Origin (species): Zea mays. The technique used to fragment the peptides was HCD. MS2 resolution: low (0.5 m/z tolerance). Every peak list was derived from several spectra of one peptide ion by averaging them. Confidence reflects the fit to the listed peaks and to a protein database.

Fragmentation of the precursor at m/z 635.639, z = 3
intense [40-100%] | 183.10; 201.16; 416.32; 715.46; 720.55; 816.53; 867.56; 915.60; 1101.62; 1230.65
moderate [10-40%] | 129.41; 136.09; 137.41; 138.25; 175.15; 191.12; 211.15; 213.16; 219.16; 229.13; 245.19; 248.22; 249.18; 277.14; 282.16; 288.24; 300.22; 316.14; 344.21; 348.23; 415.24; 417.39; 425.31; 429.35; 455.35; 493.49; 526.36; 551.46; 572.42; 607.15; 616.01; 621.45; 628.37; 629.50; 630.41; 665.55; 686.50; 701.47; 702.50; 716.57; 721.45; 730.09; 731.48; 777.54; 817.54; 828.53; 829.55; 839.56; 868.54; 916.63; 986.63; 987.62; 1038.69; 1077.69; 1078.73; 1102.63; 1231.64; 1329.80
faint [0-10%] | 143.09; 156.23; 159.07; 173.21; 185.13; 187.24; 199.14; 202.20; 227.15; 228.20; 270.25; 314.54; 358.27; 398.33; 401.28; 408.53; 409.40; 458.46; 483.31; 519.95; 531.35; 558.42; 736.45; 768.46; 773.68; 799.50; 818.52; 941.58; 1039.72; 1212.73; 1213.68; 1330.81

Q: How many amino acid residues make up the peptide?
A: The peptide is 16 residues long.

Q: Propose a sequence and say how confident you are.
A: EVAFEVEDAVDEFHLR (very strong, 99%)

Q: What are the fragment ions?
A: 201.16 = a2 | 816.53 = y6 | 915.60 = y7 | 1101.62 = y9 | 1230.65 = y10 | 701.47 = y5 | 986.63 = y8 | 817.54 = y6 isotope | 211.15 = b2-H2O | 229.13 = b2 | 572.42 = y4 | 1102.63 = y9 isotope | 916.63 = y7 isotope | 175.15 = y1 | 1231.64 = y10 isotope | 665.55 = y11^2+ | 288.24 = y2 | 616.01 = y10^2+ | 425.31 = y3 | 551.46 = y9^2+ | 702.50 = y5 isotope | 1329.80 = y11 | 987.62 = y8 isotope | 730.09 = y12^2+ | 300.22 = b3 | 799.50 = y6-NH3 | 270.25 = y2-H2O | 458.46 = y7^2+ | 1330.81 = y11 isotope | 558.42 = b5-H2O

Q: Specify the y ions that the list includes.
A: y1, y2, y3, y4, y5, y6, y7, y8, y9, y10, y11 and y12.

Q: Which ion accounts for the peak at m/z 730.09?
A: The annotation at m/z 730.09 is y12^2+, which stands for the last 12 residues (EVEDAVDEFHLR), charge 2+.